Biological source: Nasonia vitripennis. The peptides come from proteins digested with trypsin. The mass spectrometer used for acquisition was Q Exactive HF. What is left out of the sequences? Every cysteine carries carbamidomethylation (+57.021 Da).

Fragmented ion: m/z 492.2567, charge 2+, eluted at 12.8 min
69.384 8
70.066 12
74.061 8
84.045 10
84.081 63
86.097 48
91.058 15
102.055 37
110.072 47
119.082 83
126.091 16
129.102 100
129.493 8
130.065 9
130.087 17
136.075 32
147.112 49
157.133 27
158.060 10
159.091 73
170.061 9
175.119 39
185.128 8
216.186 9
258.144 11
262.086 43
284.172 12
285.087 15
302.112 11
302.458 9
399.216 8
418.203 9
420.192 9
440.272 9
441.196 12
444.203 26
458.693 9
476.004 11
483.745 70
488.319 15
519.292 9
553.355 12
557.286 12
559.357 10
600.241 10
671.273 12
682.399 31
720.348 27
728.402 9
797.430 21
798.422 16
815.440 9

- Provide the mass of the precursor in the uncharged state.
  982.499 Da, where the mass equals 2 times (m/z − 1.00728).

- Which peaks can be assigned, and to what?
  y1-H2O 129.102, imm(W) 159.091, precursor-NH3++ 483.745, imm(K-NH3) 84.081, y1 147.112, imm(L/I) 86.097, imm(H) 110.072, imm(E) 102.055, y5 682.399, y6 797.430, y1-NH3 130.087, y4 553.355, b2 302.112, imm(E-H2O) 84.045, y3 440.272, y6++ 399.216

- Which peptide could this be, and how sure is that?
  WDEIHRK (0.98)

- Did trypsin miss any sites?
  1; cleavage was missed after R6.